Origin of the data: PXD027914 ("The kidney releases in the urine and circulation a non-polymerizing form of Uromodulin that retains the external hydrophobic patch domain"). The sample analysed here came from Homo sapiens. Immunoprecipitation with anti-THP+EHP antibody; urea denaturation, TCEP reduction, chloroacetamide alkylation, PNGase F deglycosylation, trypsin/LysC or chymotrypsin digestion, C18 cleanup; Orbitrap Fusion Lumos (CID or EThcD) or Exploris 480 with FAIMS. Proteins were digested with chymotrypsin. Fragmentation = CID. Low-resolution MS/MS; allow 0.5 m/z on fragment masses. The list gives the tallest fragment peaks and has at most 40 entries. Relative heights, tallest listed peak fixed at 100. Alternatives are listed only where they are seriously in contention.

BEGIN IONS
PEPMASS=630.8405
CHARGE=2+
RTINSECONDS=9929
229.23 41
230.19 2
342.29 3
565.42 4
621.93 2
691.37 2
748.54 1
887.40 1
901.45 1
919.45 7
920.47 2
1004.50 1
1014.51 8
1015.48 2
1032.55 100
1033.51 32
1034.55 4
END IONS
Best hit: LIFSDDDLLPL (99%)
Calculated monoisotopic mass: 1259.6649 Da | Matched intensity: 91% | Backbone bonds with an ion: 3 of 10 | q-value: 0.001 | Residues whose order the peaks leave open: L1-D6, D7-L8, P10-L11
Labelled peaks: y2 229.23, y3 342.29, b6 691.37, b8 919.45, b9 1032.55, b8-H2O 901.45, b9-H2O 1014.51, b8 isotope 920.47, b9 isotope 1033.51